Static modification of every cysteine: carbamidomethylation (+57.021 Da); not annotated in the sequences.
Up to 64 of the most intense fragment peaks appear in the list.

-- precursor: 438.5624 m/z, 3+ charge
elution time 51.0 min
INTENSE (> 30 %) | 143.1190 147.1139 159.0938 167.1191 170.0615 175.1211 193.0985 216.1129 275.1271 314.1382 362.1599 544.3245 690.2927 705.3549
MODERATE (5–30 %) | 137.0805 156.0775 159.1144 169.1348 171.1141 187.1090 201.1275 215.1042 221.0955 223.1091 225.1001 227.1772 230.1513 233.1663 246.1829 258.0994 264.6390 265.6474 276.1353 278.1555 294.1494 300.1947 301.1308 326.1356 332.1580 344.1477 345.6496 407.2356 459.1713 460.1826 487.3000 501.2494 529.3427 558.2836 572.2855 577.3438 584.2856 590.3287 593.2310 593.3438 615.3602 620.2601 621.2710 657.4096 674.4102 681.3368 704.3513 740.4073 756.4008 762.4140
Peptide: HHSPVYSVIM(ox)K [99%]
Precursor mass error: +4.2 ppm | Cleavages seen: 7 of 10 | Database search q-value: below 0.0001 | Source protein: Egg-specific protein (693022, Q17219) | Residues: 106-116 | Taxon: Bombyx mori | Observed mass: 1312.665 Da
Assigned peaks: 275.13 (b2); 147.11 (y1); 362.16 (b3); 344.15 (b3-H2O); 294.15 (y2); 558.28 (b5); 407.24 (y3); 593.34 (y5); 584.29 (b10++); 529.34 (y5-CH4SO); 230.15 (y2-CH4SO); 756.40 (y6)

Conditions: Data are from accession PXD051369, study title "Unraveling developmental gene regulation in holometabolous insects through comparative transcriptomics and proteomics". Sample species: Bombyx mori. Recorded for this sample: material: whole animal; time: egg, freshly laid (white); stage: egg. Proteins were proteolysed with trypsin. The instrument was Orbitrap Exploris 480, and the fragmentation method was HCD.